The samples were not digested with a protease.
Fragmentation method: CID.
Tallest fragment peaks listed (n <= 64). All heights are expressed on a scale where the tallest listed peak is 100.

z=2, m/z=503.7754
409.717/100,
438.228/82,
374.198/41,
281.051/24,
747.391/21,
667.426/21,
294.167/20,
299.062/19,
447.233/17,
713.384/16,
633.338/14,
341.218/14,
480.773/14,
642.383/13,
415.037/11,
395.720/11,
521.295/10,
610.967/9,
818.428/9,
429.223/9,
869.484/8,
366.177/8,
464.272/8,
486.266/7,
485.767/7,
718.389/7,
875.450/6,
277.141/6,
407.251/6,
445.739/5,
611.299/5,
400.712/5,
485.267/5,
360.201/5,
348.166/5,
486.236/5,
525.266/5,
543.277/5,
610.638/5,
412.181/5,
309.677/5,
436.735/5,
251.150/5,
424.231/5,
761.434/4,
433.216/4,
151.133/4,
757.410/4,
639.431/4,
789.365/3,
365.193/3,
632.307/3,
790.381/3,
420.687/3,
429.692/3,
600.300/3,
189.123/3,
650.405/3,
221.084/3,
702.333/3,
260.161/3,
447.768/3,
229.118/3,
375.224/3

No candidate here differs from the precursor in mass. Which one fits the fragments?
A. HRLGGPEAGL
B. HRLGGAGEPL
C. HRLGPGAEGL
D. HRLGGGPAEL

Final answer: A, HRLGGPEAGL. Compare the matched b and y ions: 17 for A, 10 for B, 13 for C and 10 for D.

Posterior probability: 99%
Fragment matches: 189.12: y2 | 260.16: y3 | 543.28: y6 | 600.30: y7 | 713.38: y8 | 869.48: y9 | 294.17: b2 | 407.25: b3 | 464.27: b4 | 521.30: b5 | 309.68: b6 2+ | 747.39: b7 | 374.20: b7 2+ | 818.43: b8 | 409.72: b8 2+ | 875.45: b9 | 438.23: b9 2+ | 525.27: y6-H2O | 277.14: b2-NH3 | 365.19: b7-H2O 2+ | 400.71: b8-H2O 2+ | 429.22: b9-H2O 2+